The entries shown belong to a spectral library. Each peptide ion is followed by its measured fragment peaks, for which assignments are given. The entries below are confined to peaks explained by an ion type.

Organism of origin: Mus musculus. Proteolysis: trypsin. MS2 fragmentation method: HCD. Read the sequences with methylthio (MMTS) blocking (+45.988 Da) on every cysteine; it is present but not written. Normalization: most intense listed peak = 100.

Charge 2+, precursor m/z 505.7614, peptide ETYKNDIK
147.113 64 y1
203.102 9 a2
213.087 9 b2-H2O
231.097 8 b2
242.186 6 y2-H2O
260.197 100 y2
292.166 7 YK internal
358.172 11 KND internal
390.718 12 y6++
441.242 16 y7++
471.257 7 y4-H2O
489.268 13 y4
496.757 77 precursor-H2O++
521.235 12 YKND internal
617.361 19 y5
733.314 52 b6-H2O
751.324 49 b6
780.425 33 y6
864.411 3 b7
Chance of being right: 99%

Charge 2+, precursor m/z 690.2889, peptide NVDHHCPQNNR
175.119 11 y1
466.206 10 b4
526.218 64 y8++
583.737 11 y9++
603.269 11 b5
628.315 50 y5
633.255 22 y10++
681.282 14 precursor-H2O++
681.769 100 precursor-NH3++
752.261 14 b6
777.311 64 y6
914.368 56 y7
Chance of being right: 99%

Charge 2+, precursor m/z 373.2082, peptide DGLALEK
143.118 10 GL-CO internal
145.061 13 a2
147.113 35 y1
157.134 12 LA-CO internal
171.113 4 GL internal
173.056 13 b2
185.128 20 LA internal
215.139 4 LE-CO internal
242.150 4 GLA internal
243.134 5 LE internal
258.145 42 a3
268.129 5 b3-H2O
276.155 36 y2
286.140 12 b3
287.184 2 y5++
298.212 3 LAL internal
314.171 5 ALE internal
339.166 2 b4-H2O
357.177 3 b4
389.239 30 y3
427.255 2 LALE internal
442.266 3 y4-H2O
460.277 100 y4
573.361 17 y5
630.382 11 y6
Chance of being right: 99%